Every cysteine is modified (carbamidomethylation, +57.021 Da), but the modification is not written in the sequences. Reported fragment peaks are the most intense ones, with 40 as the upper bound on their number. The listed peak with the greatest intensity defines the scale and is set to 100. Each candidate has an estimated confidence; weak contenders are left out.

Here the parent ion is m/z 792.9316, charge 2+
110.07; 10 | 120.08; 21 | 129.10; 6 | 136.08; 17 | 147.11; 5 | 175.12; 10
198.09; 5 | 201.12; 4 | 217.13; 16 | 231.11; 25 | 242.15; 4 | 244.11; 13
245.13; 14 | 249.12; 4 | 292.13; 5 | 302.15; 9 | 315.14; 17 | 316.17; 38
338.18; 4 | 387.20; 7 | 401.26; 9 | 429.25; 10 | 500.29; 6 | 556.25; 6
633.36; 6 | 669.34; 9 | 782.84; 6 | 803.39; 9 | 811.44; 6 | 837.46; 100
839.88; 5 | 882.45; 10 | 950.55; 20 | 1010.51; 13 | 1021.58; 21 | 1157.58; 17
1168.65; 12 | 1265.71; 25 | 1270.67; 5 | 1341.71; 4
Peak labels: y1 at 175.12 | y2 at 338.18 | y7 at 837.46 | y8 at 950.55 | y9 at 1021.58 | y10 at 1168.65 | y11 at 1265.71 | y11++ at 633.36 | b2 at 249.12 | b2-H2O at 231.11 | b3-H2O at 302.15 | PF-CO internal at 217.13 | PF internal at 245.13 | APF internal at 316.17 | APFA internal at 387.20 | PFAL internal at 429.25 | PAFAL internal at 500.29 | immonium F at 120.08 | immonium Y at 136.08
Sequences that fit: {"FTAPFALPAFALYR": "99%"}
Mass error: -0.9 ppm
Bonds covered: 8 of 13
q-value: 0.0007
From protein: Anthranilate synthase component 1 (trpE, A0A3G8M4E3)
Another precursor seems to contribute: GWALFQNVISYMR, charge 2, m/z 792.90; its peaks: b2 at 244.11 | b3 at 315.14 | y4 at 556.25 | y5 at 669.34 | y7 at 882.45 | y8 at 1010.51 | y9 at 1157.58 | y10 at 1270.67 | y11 at 1341.71

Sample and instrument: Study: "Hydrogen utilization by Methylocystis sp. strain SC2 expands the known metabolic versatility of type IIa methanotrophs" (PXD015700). Species: Methylocystis hydrogenophila. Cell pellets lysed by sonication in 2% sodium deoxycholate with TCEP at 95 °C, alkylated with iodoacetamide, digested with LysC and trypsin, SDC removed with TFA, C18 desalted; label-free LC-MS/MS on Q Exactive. Recorded for this sample: strain: SC2; material: cells. The protease used was trypsin. Analysis was carried out on Q Exactive.